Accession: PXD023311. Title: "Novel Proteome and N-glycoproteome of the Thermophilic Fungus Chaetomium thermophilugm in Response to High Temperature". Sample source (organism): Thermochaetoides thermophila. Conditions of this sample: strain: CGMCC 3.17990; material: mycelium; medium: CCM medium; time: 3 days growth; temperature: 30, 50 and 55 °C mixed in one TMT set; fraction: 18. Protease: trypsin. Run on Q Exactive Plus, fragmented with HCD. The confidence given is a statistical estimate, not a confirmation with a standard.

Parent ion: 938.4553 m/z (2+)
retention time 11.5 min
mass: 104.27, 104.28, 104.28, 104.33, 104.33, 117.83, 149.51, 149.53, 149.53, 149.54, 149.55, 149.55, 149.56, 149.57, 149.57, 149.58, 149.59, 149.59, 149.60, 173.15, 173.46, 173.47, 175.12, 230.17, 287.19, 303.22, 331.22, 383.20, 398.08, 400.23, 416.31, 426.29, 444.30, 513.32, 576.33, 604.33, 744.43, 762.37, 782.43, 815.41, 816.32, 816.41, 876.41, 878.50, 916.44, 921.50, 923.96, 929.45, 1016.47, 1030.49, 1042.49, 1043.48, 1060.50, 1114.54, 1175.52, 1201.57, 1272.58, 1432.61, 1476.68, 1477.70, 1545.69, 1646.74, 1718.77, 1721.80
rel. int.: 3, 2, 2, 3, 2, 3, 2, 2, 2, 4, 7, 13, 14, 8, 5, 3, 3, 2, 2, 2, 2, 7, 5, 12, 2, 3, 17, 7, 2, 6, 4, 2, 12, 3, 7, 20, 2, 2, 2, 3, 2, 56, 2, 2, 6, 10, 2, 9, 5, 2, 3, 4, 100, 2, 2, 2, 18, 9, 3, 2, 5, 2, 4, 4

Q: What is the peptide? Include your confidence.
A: {"(tmt)-TLC(cam)PDPSNSSSTPQR": "99%"}

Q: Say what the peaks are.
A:
| m/z | ion |
|---|---|
| 1060.50 | y10+ |
| 816.41 | b5+ |
| 604.33 | b3+ |
| 1272.58 | y12+ |
| 331.22 | b1+ |
| 444.30 | b2+ |
| 230.17 | whole tag |
| 1432.61 | y13+ |
| 929.45 | p-H2O++ |
| 383.20 | y3-NH3+ |
| 576.33 | a3+ |
| 400.23 | y3+ |
| 1545.69 | y14+ |
| 175.12 | y1+ |
| 416.31 | a2+ |
| 1043.48 | y10-NH3+ |
| 303.22 | a1+ |
| 1042.49 | y10-H2O+ |
| 1476.68 | b12+ |
| 762.37 | y7+ |
| 1175.52 | y11+ |
| 1114.54 | b8+ |
| 876.41 | y8+ |
| 426.29 | b2-H2O+ |
| 1201.57 | b9+ |

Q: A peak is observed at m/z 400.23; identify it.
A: The signal at m/z 400.23 corresponds to y3+, namely the last 3 residues (PQR), charge 1+.